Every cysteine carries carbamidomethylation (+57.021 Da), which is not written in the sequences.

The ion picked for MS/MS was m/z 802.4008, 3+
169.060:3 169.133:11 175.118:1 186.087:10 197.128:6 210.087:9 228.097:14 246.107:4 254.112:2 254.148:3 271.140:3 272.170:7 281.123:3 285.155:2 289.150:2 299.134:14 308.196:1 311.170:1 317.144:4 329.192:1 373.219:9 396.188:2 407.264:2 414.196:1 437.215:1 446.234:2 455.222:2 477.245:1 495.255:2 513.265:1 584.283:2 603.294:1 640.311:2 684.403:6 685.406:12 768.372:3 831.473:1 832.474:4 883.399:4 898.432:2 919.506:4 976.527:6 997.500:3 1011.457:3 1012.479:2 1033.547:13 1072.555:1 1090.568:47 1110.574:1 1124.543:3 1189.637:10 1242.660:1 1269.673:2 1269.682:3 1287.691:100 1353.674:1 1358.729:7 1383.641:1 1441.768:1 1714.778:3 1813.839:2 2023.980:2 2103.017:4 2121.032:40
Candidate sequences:
- GQVPPLVTTECVIQDQGHSSPR [99%]
Modified residues: only the fixed ones
Cleavages seen: 14 of 21
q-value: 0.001
Organism: Mus musculus
Stretches of unproven order: G1-Q2, P5-L6, T8-E10, C11-V12, G17-H18
Assignments: [(175.118, "y1 +R"), (272.170, "y2 +P"), (446.234, "y4 +SS"), (640.311, "y6 +GH"), (768.372, "y7 +Q"), (883.399, "y8 +D"), (1011.457, "y9 +Q"), (1124.543, "y10 +I"), (1383.641, "y12 +CV"), (1714.778, "y15 +TTE"), (1813.839, "y16 +V"), (2023.980, "y18 +PL"), (2121.032, "y19 +P"), (186.087, "b2 +GQ"), (285.155, "b3 +V"), (2103.017, "y19-H2O"), (169.060, "b2-NH3"), (308.196, "int. PPL"), (407.264, "int. VPPL")]

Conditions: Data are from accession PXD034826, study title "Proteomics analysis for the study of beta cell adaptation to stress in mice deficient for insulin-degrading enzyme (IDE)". Species sampled: Mus musculus. Sample details: strain: NOD; material: pancreatic islets. Cleaved with trypsin. The experiment used timsTOF as its mass spectrometer. Peaks come from MaxQuant's processed lists, in which most multiply charged fragments are given as 1+.